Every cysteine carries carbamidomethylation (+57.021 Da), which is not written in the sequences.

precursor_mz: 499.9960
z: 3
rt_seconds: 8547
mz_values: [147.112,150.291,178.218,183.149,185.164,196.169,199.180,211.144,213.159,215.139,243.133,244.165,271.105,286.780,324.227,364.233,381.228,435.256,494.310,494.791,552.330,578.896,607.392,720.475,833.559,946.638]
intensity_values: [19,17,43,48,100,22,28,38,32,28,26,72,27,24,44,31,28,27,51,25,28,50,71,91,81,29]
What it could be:
#1 VLEPLLLLLLHPK | confident, 99%
Modified residues: none
Precursor error: -2.2 ppm
Explained intensity: 80%
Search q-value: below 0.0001
From protein: Protein DOP1A (DOP1A, Q5JWR5)
Precursor neutral mass: 1496.966 Da
Stretches of unproven order: V1-L2, P4-L5
Assigned peaks: 147.112 -> y1, 244.165 -> y2, 381.228 -> y3, 494.310 -> y4, 607.392 -> y5, 720.475 -> y6, 833.559 -> y7, 946.638 -> y8, 578.896 -> y10(2+), 213.159 -> b2, 552.330 -> b5, 185.164 -> a2, 183.149 -> internal PL-CO, 211.144 -> internal PL, 215.139 -> internal LE-CO, 243.133 -> internal LE, 324.227 -> internal PLL, 364.233 -> internal LLH

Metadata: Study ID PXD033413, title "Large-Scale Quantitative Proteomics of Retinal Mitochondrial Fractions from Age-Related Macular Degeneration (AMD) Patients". Sample source (organism): Homo sapiens. Proteins were proteolysed with trypsin. Instrument = Orbitrap Fusion Lumos.